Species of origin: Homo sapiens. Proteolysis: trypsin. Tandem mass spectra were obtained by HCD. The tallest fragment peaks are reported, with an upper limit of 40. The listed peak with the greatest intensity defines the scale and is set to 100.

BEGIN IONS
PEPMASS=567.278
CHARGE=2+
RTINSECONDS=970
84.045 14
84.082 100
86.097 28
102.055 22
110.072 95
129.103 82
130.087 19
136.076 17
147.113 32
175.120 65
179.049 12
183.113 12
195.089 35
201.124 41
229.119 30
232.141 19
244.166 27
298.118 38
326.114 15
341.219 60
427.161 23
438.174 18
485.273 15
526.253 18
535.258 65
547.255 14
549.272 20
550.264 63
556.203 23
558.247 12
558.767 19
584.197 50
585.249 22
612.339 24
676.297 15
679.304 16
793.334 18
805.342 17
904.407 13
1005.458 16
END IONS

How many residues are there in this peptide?
Residues: 10.

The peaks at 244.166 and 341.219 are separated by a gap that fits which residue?
The gap comes to 97.053. The residue that fits is proline (P), residue mass 97.053.

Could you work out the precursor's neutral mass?
Result 1132.541 Da; calc: (m/z − 1.00728) × 2.

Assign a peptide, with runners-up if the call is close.
KDDYPSSPPK
Confidence in the match: high

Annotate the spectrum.
- 147.113: y1+
- 244.166: y2+
- 341.219: y3+
- 612.339: y6+
- 1005.458: y9+
- 793.334: b7+
- 129.103: y1-H2O+
- 130.087: y1-NH3+
- 558.767: p-NH3++
- 84.082: imm(K-NH3)
- 136.076: imm(Y)